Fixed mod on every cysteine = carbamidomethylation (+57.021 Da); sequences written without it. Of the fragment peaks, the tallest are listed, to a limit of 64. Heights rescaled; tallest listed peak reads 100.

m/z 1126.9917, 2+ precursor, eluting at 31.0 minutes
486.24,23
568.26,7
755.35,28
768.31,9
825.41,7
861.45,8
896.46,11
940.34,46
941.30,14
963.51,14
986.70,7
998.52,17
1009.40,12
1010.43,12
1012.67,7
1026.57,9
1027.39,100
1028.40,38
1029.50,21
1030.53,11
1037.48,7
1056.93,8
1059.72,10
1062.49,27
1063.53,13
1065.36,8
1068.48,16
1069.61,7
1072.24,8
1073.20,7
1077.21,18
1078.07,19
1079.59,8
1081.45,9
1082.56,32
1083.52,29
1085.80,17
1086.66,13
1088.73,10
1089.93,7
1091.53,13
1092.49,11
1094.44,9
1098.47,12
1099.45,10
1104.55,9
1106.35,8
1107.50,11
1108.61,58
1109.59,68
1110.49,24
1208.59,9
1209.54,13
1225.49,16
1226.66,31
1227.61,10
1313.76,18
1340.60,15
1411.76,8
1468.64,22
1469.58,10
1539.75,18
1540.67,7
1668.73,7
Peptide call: QAVSQAEAGADVVSPSDM[Oxidation]M[Oxidation]DGR
Conf.: probable
Other possibilities: -
Modified residues: oxidation on M18 and oxidation on M19
Observed mass: 2251.969 Da
Order taken from the database: Q1-A6, P15-R22
Peak identities: 486.24: a5; 568.26: b6-NH3; 768.31: b8-NH3; 861.45: y17-H2O^2; 896.46: b10-NH3; 940.34: y8; 941.30: y8 iso1; 1009.40: y9-H2O; 1027.39: y9; 1109.59: b12-H2O; 1208.59: b13-H2O; 1209.54: b13-NH3; 1225.49: y11; 1226.66: b13; 1227.61: b13 iso1; 1313.76: b14; 1340.60: y12; 1411.76: y13; 1468.64: y14; 1469.58: y14 iso1; 1539.75: y15; 1540.67: y15 iso1; 1668.73: y16

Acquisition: Derived from Chlamydomonas reinhardtii. Experimental condition: run type: fraction series; material: whole cells; fraction: 50. Proteins were subjected to digestion with trypsin. The peptide ions were fragmented by CID. Fragment masses are of low resolution, good to about 0.5 m/z.